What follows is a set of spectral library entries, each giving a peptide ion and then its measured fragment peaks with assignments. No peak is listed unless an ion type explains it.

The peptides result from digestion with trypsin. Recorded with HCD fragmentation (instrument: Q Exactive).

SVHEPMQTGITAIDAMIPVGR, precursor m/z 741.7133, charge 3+
157.133 = 3% <int(AI-CO)>,
173.092 = 7% <int(TA)>,
175.119 = 5% <y1>,
185.128 = 3% <int(AI)>,
197.128 = 4% <int(PV)>,
229.118 = 4% <int(ID)>,
232.140 = 6% <y2>,
254.150 = 6% <int(PVG)>,
267.108 = 3% <int(HE)>,
272.160 = 5% <int(TGI)>,
286.175 = 3% <int(ITA)>,
300.155 = 7% <int(AID)>,
324.166 = 4% <b3>,
357.158 = 3% <int(PMQ)>,
401.202 = 8% <int(TAID)>,
410.250 = 3% <y4-H2O>,
411.234 = 7% <y4-NH3>,
428.261 = 100% <y4>,
453.208 = 14% <b4>,
475.214 = 9% <b9-H2O++>,
484.217 = 9% <b9++>,
531.757 = 3% <b10-H2O++>,
532.254 = 4% <b5-H2O>,
540.760 = 5% <b10++>,
541.344 = 38% <y5>,
582.279 = 22% <b11-H2O++>,
591.283 = 13% <b11++>,
617.798 = 15% <b12-H2O++>,
626.804 = 8% <b12++>,
672.386 = 43% <y6>,
681.299 = 5% <b6>,
683.344 = 3% <b13++>,
731.851 = 3% <b14-H2O++>,
743.422 = 44% <y7>,
767.372 = 3% <b15-H2O++>,
776.369 = 4% <b15++>,
809.361 = 12% <b7>,
858.449 = 91% <y8>,
892.397 = 3% <b8-H2O>,
910.406 = 6% <b8>,
949.411 = 4% <b9-H2O>,
967.428 = 22% <b9>,
971.533 = 37% <y9>,
1042.572 = 19% <y10>,
1052.517 = 3% <a10>,
1080.512 = 20% <b10>,
1143.617 = 19% <y11>,
1163.544 = 4% <b11-H2O>,
1181.567 = 5% <b11>,
1234.587 = 6% <b12-H2O>,
1252.599 = 13% <b12>
Chance of being right: 0.99

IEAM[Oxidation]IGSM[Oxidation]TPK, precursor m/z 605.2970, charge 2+
84.045 = 17% <immonium E-H2O>,
84.081 = 20% <immonium K-NH3>,
86.097 = 54% <immonium L/I>,
102.055 = 8% <immonium E>,
129.102 = 43% <y1-H2O>,
130.086 = 11% <y1-NH3>,
147.113 = 18% <y1>,
215.139 = 22% <a2>,
243.132 = 15% <b2>,
244.164 = 8% <y2>,
314.171 = 9% <b3>,
573.297 = 7% <prec-CH4SO++>,
596.290 = 100% <prec-H2O++>,
636.299 = 23% <y6>,
749.384 = 17% <y7>,
903.459 = 8% <y9-CH4SO>,
967.457 = 12% <y9>
Chance of being right: 0.99